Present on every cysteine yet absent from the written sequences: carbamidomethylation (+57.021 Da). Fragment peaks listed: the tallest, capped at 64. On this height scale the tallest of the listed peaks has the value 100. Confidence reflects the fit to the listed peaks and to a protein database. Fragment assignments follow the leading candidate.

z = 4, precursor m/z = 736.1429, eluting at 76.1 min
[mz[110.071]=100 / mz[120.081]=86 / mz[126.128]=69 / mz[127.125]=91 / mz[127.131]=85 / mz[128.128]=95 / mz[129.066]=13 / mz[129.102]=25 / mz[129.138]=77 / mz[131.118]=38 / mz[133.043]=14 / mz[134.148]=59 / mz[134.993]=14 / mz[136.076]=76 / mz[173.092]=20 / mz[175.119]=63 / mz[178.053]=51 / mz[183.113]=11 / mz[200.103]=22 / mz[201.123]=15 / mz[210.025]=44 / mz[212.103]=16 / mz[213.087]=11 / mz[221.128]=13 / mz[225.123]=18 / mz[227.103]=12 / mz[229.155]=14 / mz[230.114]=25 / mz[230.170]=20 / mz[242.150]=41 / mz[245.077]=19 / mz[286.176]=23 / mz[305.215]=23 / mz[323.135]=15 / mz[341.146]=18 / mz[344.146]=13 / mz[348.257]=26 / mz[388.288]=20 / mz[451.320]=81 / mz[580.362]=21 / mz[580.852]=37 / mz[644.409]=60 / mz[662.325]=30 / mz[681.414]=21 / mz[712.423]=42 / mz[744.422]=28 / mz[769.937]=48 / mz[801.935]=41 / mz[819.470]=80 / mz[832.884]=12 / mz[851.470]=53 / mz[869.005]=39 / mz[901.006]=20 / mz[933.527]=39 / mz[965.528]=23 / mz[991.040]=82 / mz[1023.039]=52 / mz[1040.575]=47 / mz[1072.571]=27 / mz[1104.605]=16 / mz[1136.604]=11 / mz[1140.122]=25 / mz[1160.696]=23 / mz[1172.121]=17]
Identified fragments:
mz,ion
175.119,y1
225.123,b2-NH3
242.150,b2
644.409,y5
712.423,y12-CH4SO++
744.422,y12++
769.937,y13-CH4SO++
801.935,y13++
819.470,y14-CH4SO++
851.470,y14++
869.005,y15-CH4SO++
901.006,y15++
933.527,y16-CH4SO++
965.528,y16++
991.040,y17-CH4SO++
1023.039,y17++
1040.575,y18-CH4SO++
1072.571,y18++
1104.605,y19-CH4SO++
1136.604,y19++
1140.122,y20-CH4SO++
1172.121,y20++
Suggested sequence: LQQTQAQVDEVVDIM(+15.99)RVNVDKVLER (firm)
Calculated mass: 2940.5339 Da
Precursor error: +2.9 ppm
Species: Mus musculus
Precursor neutral mass: 2940.542 Da

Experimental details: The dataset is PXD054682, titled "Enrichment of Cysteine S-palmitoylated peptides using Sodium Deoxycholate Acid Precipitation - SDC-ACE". The study covers Acyrthosiphon pisum and Mus musculus. Experimental condition: material: tissue membrane protein fraction (pooled TMT mix of six tissues); tmt channels: kidney, heart, brain, liver, brown adipose tissue, white adipose tissue (2 replicates each), tissue mixture; extract: SDC-ACE enriched de-palmitoylated peptides; method: TMTpro labelling, high pH RP fractionation, Orbitrap Exploris 480, HCD; fraction: high pH fraction 03. Proteolysis: trypsin. Fragmentation mode: HCD.